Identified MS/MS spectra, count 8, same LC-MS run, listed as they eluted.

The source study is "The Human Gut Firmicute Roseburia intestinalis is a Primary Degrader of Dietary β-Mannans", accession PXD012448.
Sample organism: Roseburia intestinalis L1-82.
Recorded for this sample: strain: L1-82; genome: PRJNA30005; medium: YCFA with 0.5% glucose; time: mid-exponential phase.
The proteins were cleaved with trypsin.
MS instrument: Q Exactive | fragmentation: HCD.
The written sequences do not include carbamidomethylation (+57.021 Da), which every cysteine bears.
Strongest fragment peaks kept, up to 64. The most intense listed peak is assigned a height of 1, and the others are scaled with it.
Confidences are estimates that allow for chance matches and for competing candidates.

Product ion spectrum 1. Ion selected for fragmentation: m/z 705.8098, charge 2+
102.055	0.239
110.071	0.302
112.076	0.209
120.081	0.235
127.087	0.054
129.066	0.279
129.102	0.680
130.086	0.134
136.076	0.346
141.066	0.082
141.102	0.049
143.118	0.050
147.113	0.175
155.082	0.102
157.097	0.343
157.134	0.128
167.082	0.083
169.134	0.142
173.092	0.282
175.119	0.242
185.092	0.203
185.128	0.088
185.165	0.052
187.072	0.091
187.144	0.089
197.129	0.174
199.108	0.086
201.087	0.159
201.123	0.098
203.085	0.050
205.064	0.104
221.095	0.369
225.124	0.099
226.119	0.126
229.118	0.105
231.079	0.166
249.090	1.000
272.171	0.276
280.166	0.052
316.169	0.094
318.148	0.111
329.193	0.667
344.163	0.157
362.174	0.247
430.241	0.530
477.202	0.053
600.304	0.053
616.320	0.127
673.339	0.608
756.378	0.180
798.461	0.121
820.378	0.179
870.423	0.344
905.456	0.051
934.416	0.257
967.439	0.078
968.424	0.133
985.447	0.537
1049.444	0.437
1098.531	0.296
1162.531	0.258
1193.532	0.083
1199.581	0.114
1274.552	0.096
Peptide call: M[Oxidation]TLDNM[Oxidation]GWTGPR
Reliability: secure, 99%
Elemental formula: C58H91N17O20S2; Mass error: -1.2 ppm; Measured neutral mass: 1409.605 Da
Fragment ions:
* 175.119 = y1
* 272.171 = y2
* 329.193 = y3
* 430.241 = y4
* 616.320 = y5
* 673.339 = y6
* 820.378 = y7
* 934.416 = y8
* 1049.444 = y9
* 1162.531 = y10
* 249.090 = b2
* 362.174 = b3
* 477.202 = b4
* 756.378 = y7-CH4SO
* 870.423 = y8-CH4SO
* 985.447 = y9-CH4SO
* 1098.531 = y10-CH4SO
* 1199.581 = y11-CH4SO
* 185.092 = b2-CH4SO
* 231.079 = b2-H2O
* 344.163 = b3-H2O
* 221.095 = a2
* 127.087 = int GP-CO
* 155.082 = int GP
* 201.123 = int LD-CO
* 205.064 = int M[Oxidation]G
* 229.118 = int LD

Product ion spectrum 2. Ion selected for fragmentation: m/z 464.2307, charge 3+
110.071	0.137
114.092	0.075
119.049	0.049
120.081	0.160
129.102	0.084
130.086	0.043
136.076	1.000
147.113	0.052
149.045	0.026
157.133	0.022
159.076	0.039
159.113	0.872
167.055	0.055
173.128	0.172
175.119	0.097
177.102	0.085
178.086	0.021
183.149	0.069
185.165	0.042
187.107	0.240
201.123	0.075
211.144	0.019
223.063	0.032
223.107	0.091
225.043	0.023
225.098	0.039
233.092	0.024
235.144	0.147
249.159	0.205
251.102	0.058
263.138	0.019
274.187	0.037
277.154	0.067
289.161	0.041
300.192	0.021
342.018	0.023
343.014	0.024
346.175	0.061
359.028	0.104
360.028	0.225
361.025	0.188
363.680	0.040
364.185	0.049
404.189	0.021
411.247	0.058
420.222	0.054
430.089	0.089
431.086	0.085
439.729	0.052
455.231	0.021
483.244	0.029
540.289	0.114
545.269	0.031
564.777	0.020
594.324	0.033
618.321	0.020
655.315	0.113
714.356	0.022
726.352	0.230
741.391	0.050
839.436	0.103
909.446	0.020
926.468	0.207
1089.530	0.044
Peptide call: YVYSHFGYNLK
Reliability: secure, 99%
Elemental formula: C68H91N15O17; Mass error: -1.1 ppm; Measured neutral mass: 1389.670 Da
Fragment ions:
* 147.113 = y1
* 594.324 = y5
* 741.391 = y6
* 439.729 = y7²⁺
* 483.244 = y8²⁺
* 564.777 = y9²⁺
* 263.138 = b2
* 129.102 = y1-H2O
* 130.086 = y1-NH3
* 235.144 = a2
* 110.071 = imm(H)
* 120.081 = imm(F)
* 136.076 = imm(Y)
Apparently also in the isolation window: SVIYSLADEHVR [z=3] - y1 175.119, b2 187.107, y2 274.187, b3 300.192, y3 411.247, y4 540.289, y5 655.315, y6 726.352, y7 839.436, y8 926.468, y9 1089.530

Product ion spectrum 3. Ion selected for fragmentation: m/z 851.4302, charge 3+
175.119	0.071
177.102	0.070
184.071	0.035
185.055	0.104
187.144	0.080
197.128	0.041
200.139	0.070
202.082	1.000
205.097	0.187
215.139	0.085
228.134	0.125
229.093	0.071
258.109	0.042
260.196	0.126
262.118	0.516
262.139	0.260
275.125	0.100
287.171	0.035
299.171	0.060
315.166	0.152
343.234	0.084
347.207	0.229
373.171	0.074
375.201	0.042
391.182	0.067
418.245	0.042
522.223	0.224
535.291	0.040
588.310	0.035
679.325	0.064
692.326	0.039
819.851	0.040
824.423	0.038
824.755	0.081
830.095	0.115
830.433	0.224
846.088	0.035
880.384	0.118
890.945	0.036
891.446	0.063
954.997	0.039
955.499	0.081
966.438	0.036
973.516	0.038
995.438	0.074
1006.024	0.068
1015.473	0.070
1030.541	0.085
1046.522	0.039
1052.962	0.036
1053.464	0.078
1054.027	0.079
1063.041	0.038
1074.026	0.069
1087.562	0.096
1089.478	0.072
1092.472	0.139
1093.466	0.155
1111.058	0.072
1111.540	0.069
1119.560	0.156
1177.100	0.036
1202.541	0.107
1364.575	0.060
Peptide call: SNINNTKEQYELNRELAQM[Oxidation]LK
Reliability: probable, 90%
Elemental formula: C107H178N32O38S; Mass error: -0.5 ppm; Measured neutral mass: 2551.269 Da
Fragment ions:
* 260.196 = y2
* 535.291 = y4
* 890.945 = y14²⁺
* 954.997 = y15²⁺
* 1119.560 = y18²⁺
* 202.082 = b2
* 315.166 = b3
* 343.234 = y3-CH4SO
* 1054.027 = y17-NH3²⁺
* 1087.562 = y18-CH4SO²⁺
* 1111.058 = y18-NH3²⁺
* 184.071 = b2-H2O
* 185.055 = b2-NH3
* 287.171 = a3
* 830.095 = precursor-CH4SO³⁺
* 830.433 = precursor-CH4SO³⁺ 13C
* 891.446 = y14²⁺ 13C
* 955.499 = y15²⁺ 13C

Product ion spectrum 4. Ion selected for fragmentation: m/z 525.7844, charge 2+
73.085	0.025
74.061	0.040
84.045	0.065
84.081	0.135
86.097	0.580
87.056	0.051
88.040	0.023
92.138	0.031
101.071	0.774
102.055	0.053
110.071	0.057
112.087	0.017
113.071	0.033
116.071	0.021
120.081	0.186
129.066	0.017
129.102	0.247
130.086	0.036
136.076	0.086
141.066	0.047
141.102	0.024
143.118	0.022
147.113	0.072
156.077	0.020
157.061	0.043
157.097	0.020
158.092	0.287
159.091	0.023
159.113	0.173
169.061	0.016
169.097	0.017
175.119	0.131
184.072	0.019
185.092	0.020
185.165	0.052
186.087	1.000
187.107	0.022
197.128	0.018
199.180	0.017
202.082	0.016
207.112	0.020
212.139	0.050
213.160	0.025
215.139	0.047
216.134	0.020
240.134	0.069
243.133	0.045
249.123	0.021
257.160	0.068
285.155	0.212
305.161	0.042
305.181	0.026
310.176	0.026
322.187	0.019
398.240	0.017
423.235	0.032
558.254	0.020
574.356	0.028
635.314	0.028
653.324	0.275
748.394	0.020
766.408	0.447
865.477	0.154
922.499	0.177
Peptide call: AGGVNAYLSAK
Reliability: secure, 99%
Elemental formula: C46H75N13O15; Mass error: +3.5 ppm; Measured neutral mass: 1049.554 Da
Fragment ions:
* 147.113 = y1
* 305.181 = y3
* 766.408 = y7
* 865.477 = y8
* 922.499 = y9
* 129.066 = b2
* 186.087 = b3
* 285.155 = b4
* 129.102 = y1-H2O
* 130.086 = y1-NH3
* 748.394 = y7-H2O
* 101.071 = a2
* 158.092 = a3
* 257.160 = a4
* 157.097 = int GV
* 84.081 = imm(K-NH3)
* 86.097 = imm(L/I)
* 87.056 = imm(N)
* 136.076 = imm(Y)

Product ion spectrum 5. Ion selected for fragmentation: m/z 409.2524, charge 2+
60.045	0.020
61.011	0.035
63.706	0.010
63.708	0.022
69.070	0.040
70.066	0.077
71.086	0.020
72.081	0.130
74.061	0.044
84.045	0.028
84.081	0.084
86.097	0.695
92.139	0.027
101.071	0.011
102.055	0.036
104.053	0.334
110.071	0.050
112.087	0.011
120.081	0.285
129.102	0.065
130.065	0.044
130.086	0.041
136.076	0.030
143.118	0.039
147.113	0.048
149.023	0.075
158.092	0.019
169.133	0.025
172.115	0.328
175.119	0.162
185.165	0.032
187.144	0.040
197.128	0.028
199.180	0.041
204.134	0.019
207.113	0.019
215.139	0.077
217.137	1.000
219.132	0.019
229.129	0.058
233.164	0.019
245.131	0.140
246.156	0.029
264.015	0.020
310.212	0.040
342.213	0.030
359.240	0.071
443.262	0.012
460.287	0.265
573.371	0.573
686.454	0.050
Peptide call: MIITIAR
Reliability: secure, 99%
Elemental formula: C36H68N10O9S; Mass error: +1.3 ppm; Measured neutral mass: 816.490 Da
Fragment ions:
* 175.119 = y1
* 246.156 = y2
* 359.240 = y3
* 460.287 = y4
* 573.371 = y5
* 686.454 = y6
* 245.131 = b2
* 158.092 = y1-NH3
* 229.129 = y2-NH3
* 342.213 = y3-NH3
* 443.262 = y4-NH3
* 217.137 = a2
* 187.144 = int IT-CO
* 197.128 = int IT-H2O
* 215.139 = int IT
* 74.061 = imm(T)
* 86.097 = imm(L/I)
* 104.053 = imm(M)
* 112.087 = imm(R-NH3)

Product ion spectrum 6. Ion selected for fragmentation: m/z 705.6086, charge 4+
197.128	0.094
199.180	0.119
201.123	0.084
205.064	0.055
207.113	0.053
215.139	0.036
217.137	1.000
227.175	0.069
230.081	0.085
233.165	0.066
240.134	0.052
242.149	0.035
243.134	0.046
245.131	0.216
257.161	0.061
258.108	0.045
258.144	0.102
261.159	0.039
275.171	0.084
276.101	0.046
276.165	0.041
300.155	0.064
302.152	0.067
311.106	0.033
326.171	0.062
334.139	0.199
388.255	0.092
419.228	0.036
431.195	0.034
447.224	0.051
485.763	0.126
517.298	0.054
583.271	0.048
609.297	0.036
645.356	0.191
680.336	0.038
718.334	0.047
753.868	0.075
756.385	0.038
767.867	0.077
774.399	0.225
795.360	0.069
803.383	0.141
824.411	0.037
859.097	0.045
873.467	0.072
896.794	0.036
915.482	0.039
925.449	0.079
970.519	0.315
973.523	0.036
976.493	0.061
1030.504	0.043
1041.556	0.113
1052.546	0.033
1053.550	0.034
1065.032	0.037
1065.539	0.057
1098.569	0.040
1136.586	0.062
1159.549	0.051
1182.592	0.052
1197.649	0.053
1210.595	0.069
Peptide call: MLGEFLEDGKHIDHGVAPVEGAELQK
Reliability: secure, 99%
Elemental formula: C124H195N33O40S; Mass error: +3.3 ppm; Measured neutral mass: 2818.405 Da
Fragment ions:
* 275.171 = y2
* 388.255 = y3
* 517.298 = y4
* 645.356 = y6
* 774.399 = y7
* 873.467 = y8
* 970.519 = y9
* 485.763 = y9²⁺
* 1041.556 = y10
* 1197.649 = y12
* 1065.032 = y20²⁺
* 859.097 = y24³⁺
* 896.794 = y25³⁺
* 245.131 = b2
* 302.152 = b3
* 431.195 = b4
* 925.449 = b17²⁺
* 257.161 = y2-H2O
* 258.144 = y2-NH3
* 756.385 = y7-H2O
* 217.137 = a2
* 197.128 = int PV
* 215.139 = int LE-CO
* 233.165 = int FL-CO
* 242.149 = int LQ
* 243.134 = int LE
* 258.108 = int EGA
* 261.159 = int FL
* 300.155 = int LGE
* 326.171 = int PVE
* 334.139 = int GEF
* 447.224 = int LGEF
* 583.271 = int PVEGAE
* 1065.539 = y20²⁺ 13C

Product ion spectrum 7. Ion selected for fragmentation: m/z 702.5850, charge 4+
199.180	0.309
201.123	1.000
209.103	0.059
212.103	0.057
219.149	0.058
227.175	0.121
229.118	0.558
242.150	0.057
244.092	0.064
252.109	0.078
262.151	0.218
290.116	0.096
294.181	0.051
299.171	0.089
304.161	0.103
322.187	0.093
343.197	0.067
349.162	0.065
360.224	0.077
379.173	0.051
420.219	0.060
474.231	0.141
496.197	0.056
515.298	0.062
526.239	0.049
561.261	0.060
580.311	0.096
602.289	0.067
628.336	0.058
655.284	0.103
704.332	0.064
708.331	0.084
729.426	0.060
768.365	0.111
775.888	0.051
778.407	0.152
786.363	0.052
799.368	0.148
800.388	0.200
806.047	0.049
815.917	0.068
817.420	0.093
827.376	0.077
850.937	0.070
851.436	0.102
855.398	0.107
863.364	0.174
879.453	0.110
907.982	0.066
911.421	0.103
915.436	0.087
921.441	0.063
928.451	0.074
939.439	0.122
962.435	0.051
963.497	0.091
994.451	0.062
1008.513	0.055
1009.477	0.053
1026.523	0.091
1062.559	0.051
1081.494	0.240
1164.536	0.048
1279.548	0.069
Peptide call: DIVPNHM[Oxidation]ISVDVKDM[Oxidation]PEFFQEER
Reliability: probable, 90%
Elemental formula: C122H187N31O41S2; Mass error: +5.9 ppm; Measured neutral mass: 2806.311 Da
Fragment ions:
* 304.161 = y2
* 561.261 = y4
* 708.331 = y5
* 855.398 = y6
* 1081.494 = y8
* 827.376 = y20³⁺
* 229.118 = b2
* 1164.536 = y9-CH4SO
* 201.123 = a2
* 343.197 = int DVK
* 349.162 = int PNH
* 496.197 = int PNHM[Oxidation]
Apparently also in the isolation window: ILPSGHFEIFVGGM[Oxidation]QPDSR [z=3] - b2 227.175, y2 262.151, y4 474.231, y5 602.289, y8 863.364, y9 962.435

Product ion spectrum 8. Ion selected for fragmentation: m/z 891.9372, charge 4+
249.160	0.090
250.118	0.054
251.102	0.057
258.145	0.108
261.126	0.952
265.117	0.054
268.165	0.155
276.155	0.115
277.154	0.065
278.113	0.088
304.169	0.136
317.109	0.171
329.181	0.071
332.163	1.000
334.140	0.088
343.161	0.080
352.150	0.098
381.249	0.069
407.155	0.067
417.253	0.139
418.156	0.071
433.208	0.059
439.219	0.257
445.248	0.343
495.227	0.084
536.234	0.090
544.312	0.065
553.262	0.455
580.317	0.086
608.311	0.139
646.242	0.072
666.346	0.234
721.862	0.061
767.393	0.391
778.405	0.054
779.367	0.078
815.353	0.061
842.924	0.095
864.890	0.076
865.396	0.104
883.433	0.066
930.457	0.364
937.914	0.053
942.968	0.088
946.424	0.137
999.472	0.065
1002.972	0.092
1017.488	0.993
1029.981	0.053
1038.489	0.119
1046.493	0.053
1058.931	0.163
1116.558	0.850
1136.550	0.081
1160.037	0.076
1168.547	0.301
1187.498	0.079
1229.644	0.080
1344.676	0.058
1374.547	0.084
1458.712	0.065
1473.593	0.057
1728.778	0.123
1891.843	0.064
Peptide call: M[Oxidation]LAIYPDEKHYLTVNNTSNDIVSYTINYEK
Reliability: secure, 99%
Elemental formula: C159H242N38O53S; Mass error: +1.9 ppm; Measured neutral mass: 3563.720 Da
Fragment ions:
* 276.155 = y2
* 439.219 = y3
* 553.262 = y4
* 666.346 = y5
* 767.393 = y6
* 930.457 = y7
* 1017.488 = y8
* 1116.558 = y9
* 1229.644 = y10
* 1344.676 = y11
* 1458.712 = y12
* 261.126 = b2
* 332.163 = b3
* 445.248 = b4
* 608.311 = b5
* 1168.547 = b20²⁺
* 779.367 = b20³⁺
* 258.145 = y2-H2O
* 536.234 = y4-NH3
* 999.472 = y8-H2O
* 268.165 = b3-CH4SO
* 381.249 = b4-CH4SO
* 544.312 = b5-CH4SO
* 1160.037 = b20-NH3²⁺
* 304.169 = a3
* 417.253 = a4
* 580.317 = a5
* 249.160 = int IY-CO
* 250.118 = int NY-CO
* 251.102 = int SY
* 265.117 = int YT
* 277.154 = int IY
* 278.113 = int NY
* 317.109 = int SND
* 329.181 = int TIN
* 334.140 = int SYT-H2O
* 343.161 = int NDI
* 352.150 = int SYT
* 407.155 = int NYE
* 418.156 = int TSND